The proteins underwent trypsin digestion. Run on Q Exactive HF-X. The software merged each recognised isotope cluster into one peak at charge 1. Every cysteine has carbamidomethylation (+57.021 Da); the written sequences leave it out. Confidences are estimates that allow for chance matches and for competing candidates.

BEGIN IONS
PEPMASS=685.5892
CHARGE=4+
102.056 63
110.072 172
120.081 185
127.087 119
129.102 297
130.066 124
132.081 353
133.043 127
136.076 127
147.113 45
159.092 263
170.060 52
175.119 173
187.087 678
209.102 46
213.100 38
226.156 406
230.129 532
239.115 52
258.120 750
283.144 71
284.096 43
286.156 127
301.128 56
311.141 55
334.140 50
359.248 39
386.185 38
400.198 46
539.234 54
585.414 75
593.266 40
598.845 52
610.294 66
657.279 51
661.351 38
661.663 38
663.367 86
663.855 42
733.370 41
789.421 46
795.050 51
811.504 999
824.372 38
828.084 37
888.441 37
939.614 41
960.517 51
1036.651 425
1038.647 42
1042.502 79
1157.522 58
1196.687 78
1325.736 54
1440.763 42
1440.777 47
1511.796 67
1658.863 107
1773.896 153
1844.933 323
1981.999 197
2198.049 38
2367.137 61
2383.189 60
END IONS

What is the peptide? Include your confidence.
#1 AWVWNTHADFADECPKPELLAIR (0.99)

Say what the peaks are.
102.056 [imm. E], 110.072 [imm. H], 120.081 [imm. F], 133.043 [imm. C(cam)], 159.092 [imm. W], 175.119 [y1], 226.156 [internal PK], 230.129 [a2], 239.115 [internal TH], 258.120 [b2], 286.156 [internal WV], 334.140 [internal ADF], 386.185 [internal CPK], 400.198 [internal VWN], 585.414 [y5], 598.845 [y10²⁺], 663.367 [y11²⁺], 795.050 [y20³⁺], 811.504 [y7], 828.084 [y21³⁺], 939.614 [y8], 1036.651 [y9], 1196.687 [y10], 1325.736 [y11], 1440.763 [y12], 1511.796 [y13], 1658.863 [y14], 1773.896 [y15], 1844.933 [y16], 1981.999 [y17], 2383.189 [y20]

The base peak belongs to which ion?
Identity of m/z 811.504: y7 - the last 7 residues (PELLAIR), charge 1+.

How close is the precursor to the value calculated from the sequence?
The theoretical value, m/z 685.5892, yields a relative error of +0.1 ppm.

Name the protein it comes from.
RAN binding protein 1 (Ranbp1, D4A2G9), residues 135 to 157.